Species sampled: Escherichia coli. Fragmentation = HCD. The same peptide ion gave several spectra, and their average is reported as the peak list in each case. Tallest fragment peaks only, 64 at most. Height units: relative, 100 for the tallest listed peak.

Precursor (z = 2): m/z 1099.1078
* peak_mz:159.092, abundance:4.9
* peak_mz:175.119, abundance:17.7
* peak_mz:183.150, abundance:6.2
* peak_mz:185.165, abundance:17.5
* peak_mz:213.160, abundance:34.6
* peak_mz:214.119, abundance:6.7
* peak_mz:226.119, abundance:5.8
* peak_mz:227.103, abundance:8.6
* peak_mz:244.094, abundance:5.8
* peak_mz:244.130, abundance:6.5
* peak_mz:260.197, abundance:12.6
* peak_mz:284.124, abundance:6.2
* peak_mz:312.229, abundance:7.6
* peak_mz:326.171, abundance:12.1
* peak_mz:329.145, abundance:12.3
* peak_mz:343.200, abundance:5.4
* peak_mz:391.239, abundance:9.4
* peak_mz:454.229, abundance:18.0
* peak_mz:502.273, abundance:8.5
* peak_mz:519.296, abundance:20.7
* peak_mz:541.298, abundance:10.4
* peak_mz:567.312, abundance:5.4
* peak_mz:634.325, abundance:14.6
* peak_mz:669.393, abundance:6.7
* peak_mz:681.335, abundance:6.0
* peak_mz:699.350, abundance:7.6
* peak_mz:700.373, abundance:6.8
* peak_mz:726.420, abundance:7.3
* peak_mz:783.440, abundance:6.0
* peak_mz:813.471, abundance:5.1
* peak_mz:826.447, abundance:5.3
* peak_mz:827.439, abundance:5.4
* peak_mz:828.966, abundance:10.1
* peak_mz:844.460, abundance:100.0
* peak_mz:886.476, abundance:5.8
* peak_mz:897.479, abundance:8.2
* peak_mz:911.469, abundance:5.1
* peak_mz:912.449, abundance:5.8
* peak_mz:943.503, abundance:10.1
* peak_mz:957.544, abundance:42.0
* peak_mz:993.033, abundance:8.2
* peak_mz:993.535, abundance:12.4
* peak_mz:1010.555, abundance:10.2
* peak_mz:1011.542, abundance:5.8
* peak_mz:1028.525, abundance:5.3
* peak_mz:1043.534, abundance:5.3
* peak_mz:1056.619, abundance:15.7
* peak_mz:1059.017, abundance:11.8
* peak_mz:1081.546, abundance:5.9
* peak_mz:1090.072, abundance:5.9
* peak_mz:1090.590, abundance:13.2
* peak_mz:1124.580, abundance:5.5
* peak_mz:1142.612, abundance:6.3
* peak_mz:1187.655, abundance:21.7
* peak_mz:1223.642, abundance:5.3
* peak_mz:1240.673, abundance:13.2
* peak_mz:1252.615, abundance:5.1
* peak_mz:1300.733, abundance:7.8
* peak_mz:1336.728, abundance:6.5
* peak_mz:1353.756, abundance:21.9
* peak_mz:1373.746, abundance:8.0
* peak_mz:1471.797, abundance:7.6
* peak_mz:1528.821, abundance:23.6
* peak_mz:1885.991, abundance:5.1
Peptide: VLVNDKGGNLMVLPLDQMLK [confident]
PTMs: none
Molecular formula: C97H169N25O28S2
Calculated monoisotopic mass: 2196.2010 Da
Bonds covered: 16 of 19
Residues the ladder does not order: V1-L2, P14-L15, L19-K20
Annotation:
* peak_mz:159.092, abundance:4.9, annotation:unknown
* peak_mz:175.119, abundance:17.7, annotation:unknown
* peak_mz:183.150, abundance:6.2, annotation:unknown
* peak_mz:185.165, abundance:17.5, annotation:a2
* peak_mz:213.160, abundance:34.6, annotation:b2
* peak_mz:214.119, abundance:6.7, annotation:VN internal
* peak_mz:226.119, abundance:5.8, annotation:unknown
* peak_mz:227.103, abundance:8.6, annotation:unknown
* peak_mz:244.094, abundance:5.8, annotation:DQ internal
* peak_mz:244.130, abundance:6.5, annotation:DK internal
* peak_mz:260.197, abundance:12.6, annotation:y2
* peak_mz:284.124, abundance:6.2, annotation:unknown
* peak_mz:312.229, abundance:7.6, annotation:b3
* peak_mz:326.171, abundance:12.1, annotation:PLD internal
* peak_mz:329.145, abundance:12.3, annotation:VND internal
* peak_mz:343.200, abundance:5.4, annotation:unknown
* peak_mz:391.239, abundance:9.4, annotation:y3
* peak_mz:454.229, abundance:18.0, annotation:PLDQ internal
* peak_mz:502.273, abundance:8.5, annotation:y4-NH3
* peak_mz:519.296, abundance:20.7, annotation:y4
* peak_mz:541.298, abundance:10.4, annotation:b5
* peak_mz:567.312, abundance:5.4, annotation:unknown
* peak_mz:634.325, abundance:14.6, annotation:y5
* peak_mz:669.393, abundance:6.7, annotation:b6
* peak_mz:681.335, abundance:6.0, annotation:unknown
* peak_mz:699.350, abundance:7.6, annotation:unknown
* peak_mz:700.373, abundance:6.8, annotation:unknown
* peak_mz:726.420, abundance:7.3, annotation:b7
* peak_mz:783.440, abundance:6.0, annotation:b8
* peak_mz:813.471, abundance:5.1, annotation:unknown
* peak_mz:826.447, abundance:5.3, annotation:y7-H2O
* peak_mz:827.439, abundance:5.4, annotation:y7-NH3
* peak_mz:828.966, abundance:10.1, annotation:y15++
* peak_mz:844.460, abundance:100.0, annotation:y7
* peak_mz:886.476, abundance:5.8, annotation:y16++
* peak_mz:897.479, abundance:8.2, annotation:b9
* peak_mz:911.469, abundance:5.1, annotation:unknown
* peak_mz:912.449, abundance:5.8, annotation:unknown
* peak_mz:943.503, abundance:10.1, annotation:y17++
* peak_mz:957.544, abundance:42.0, annotation:y8
* peak_mz:993.033, abundance:8.2, annotation:y18++
* peak_mz:993.535, abundance:12.4, annotation:b10-NH3
* peak_mz:1010.555, abundance:10.2, annotation:b10
* peak_mz:1011.542, abundance:5.8, annotation:b10 iso1
* peak_mz:1028.525, abundance:5.3, annotation:unknown
* peak_mz:1043.534, abundance:5.3, annotation:unknown
* peak_mz:1056.619, abundance:15.7, annotation:y9
* peak_mz:1059.017, abundance:11.8, annotation:unknown
* peak_mz:1081.546, abundance:5.9, annotation:unknown
* peak_mz:1090.072, abundance:5.9, annotation:unknown
* peak_mz:1090.590, abundance:13.2, annotation:precursor-NH3++
* peak_mz:1124.580, abundance:5.5, annotation:b11-NH3
* peak_mz:1142.612, abundance:6.3, annotation:unknown
* peak_mz:1187.655, abundance:21.7, annotation:y10
* peak_mz:1223.642, abundance:5.3, annotation:b12-NH3
* peak_mz:1240.673, abundance:13.2, annotation:b12
* peak_mz:1252.615, abundance:5.1, annotation:unknown
* peak_mz:1300.733, abundance:7.8, annotation:y11
* peak_mz:1336.728, abundance:6.5, annotation:b13-NH3
* peak_mz:1353.756, abundance:21.9, annotation:b13
* peak_mz:1373.746, abundance:8.0, annotation:unknown
* peak_mz:1471.797, abundance:7.6, annotation:y13
* peak_mz:1528.821, abundance:23.6, annotation:y14
* peak_mz:1885.991, abundance:5.1, annotation:y17